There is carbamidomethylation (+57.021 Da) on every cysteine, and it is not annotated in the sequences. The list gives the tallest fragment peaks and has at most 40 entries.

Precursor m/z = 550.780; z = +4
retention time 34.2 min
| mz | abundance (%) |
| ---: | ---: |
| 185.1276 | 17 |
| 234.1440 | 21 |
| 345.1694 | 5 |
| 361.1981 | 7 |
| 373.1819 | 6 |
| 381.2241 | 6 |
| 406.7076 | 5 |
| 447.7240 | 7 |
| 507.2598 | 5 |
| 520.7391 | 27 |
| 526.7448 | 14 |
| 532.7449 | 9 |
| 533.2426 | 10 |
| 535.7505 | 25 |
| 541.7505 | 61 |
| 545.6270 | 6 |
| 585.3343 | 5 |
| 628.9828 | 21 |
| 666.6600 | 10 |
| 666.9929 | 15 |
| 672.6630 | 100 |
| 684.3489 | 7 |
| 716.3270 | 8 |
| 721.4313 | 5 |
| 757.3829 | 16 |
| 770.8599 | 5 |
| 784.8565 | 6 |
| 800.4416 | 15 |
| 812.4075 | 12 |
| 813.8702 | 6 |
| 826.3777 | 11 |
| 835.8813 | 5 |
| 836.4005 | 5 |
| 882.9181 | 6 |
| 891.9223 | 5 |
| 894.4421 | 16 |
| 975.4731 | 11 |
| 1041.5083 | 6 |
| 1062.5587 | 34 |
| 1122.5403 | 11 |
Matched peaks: 234.14 y2 +SK, 585.33 y5 +HTL, 757.38 y7 +GD, 894.44 y8 +H, 447.72 y8^2, 1041.51 y9 +F, 836.40 y14^2, 628.98 y16^3 +GR, 672.66 y17^3 +M, 185.13 b2 +AI, 975.47 b17-NH3^2, 345.17 internal MGR
Putative peptide: AIMGRPLEQYFHGDHTLSK
Posterior probability: 90%
Formula: C98H150N28O28S
Monoisotopic mass: 2199.0895 Da
Intensity explained: 40%
Backbone bonds with an ion: 8 of 18
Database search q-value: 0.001
Protein match: Chitin synthase (CTHT_0051660, G0SDG1)
Residues: 445-463
Species: Chaetomium thermophilum
Measured neutral mass: 2199.091 Da

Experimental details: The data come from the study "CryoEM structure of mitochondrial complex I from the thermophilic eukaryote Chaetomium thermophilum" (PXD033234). The sample originates from Thermochaetoides thermophila. Sample details: material: purified mitochondrial complex I. Proteins were subjected to digestion with trypsin. Run on Orbitrap Fusion Lumos, fragmented with HCD.